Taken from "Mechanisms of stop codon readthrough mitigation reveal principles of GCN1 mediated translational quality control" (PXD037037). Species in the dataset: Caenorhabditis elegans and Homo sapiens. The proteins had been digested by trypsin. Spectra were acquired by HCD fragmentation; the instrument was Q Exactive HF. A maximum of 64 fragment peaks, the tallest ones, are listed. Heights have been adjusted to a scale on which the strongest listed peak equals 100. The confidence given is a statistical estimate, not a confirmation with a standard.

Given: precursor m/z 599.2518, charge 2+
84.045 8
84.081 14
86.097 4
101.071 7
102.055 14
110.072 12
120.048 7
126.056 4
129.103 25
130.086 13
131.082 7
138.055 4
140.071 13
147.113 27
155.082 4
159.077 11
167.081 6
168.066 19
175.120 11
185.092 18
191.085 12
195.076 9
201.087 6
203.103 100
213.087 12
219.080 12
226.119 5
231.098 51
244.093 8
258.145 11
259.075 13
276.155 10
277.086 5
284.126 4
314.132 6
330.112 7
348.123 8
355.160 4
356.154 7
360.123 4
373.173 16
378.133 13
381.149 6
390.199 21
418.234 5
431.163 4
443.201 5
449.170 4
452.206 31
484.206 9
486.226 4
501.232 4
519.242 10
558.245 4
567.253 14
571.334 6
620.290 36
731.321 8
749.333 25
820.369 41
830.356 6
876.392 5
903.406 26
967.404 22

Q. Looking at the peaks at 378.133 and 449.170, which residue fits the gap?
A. Peak-to-peak difference 71.037; matches alanine (A), residue mass 71.037.

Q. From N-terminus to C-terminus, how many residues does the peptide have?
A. Number of residues: 10.

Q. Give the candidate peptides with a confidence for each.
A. TEM[+15.9949]AETENEK [high, 99%]

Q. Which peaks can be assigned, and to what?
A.
imm E-H2O 84.045
imm K-NH3 84.081
imm E 102.055
y1-H2O 129.103
y1-NH3 130.086
y1 147.113
internal M[+15.9949]A-CO 191.085
internal AE 201.087
a2 203.103
b2-H2O 213.087
internal M[+15.9949]A 219.080
b2 231.098
internal EN 244.093
y2-H2O 258.145
internal EM[+15.9949]-H2O 259.075
y2 276.155
internal EM[+15.9949] 277.086
b3-CH4SO 314.132
internal EM[+15.9949]A-H2O 330.112
internal EM[+15.9949]A 348.123
b3-H2O 360.123
y3-NH3 373.173
b3 378.133
y3 390.199
b4-H2O 431.163
b4 449.170
y8-CH4SO++ 452.206
y8++ 484.206
y4-H2O 501.232
y4 519.242
precursor-CH4SO++ 567.253
y5 620.290
y6-H2O 731.321
y6 749.333
y7 820.369
y8-CH4SO 903.406
y8 967.404